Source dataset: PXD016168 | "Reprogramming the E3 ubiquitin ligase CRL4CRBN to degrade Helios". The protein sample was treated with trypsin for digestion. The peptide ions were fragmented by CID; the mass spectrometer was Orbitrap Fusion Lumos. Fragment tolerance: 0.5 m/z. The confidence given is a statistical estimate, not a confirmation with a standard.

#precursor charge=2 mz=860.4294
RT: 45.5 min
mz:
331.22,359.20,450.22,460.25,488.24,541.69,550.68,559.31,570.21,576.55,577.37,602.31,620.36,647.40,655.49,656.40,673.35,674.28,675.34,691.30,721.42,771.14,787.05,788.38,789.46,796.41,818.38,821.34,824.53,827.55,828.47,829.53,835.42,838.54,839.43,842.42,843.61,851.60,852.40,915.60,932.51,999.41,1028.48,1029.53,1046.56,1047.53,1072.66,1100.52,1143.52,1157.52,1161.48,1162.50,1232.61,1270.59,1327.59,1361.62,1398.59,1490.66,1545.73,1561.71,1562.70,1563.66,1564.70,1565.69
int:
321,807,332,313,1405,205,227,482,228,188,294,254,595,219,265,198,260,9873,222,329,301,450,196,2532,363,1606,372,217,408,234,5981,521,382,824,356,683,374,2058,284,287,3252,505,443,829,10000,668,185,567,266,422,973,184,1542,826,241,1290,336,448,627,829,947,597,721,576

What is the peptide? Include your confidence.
{"[TMT6plex]-EEADNPNTGIGAFR": "99%"}

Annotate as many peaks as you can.
331.22 → a1
359.20 → b1
450.22 → y4
460.25 → a2
488.24 → b2
559.31 → b3
602.31 → y6-H2O
620.36 → y6
674.28 → b4
675.34 → b4+i
721.42 → y7
788.38 → b5
789.46 → b5+i
818.38 → y8-NH3
835.42 → y8
851.60 → precursor-H2O²⁺
932.51 → y9
999.41 → b7
1028.48 → y10-H2O
1029.53 → y10-NH3
1046.56 → y10
1047.53 → y10+i
1100.52 → b8
1143.52 → y11-H2O
1157.52 → b9
1161.48 → y11
1162.50 → y11+i
1232.61 → y12
1270.59 → b10
1327.59 → b11
1361.62 → y13
1398.59 → b12
1545.73 → b13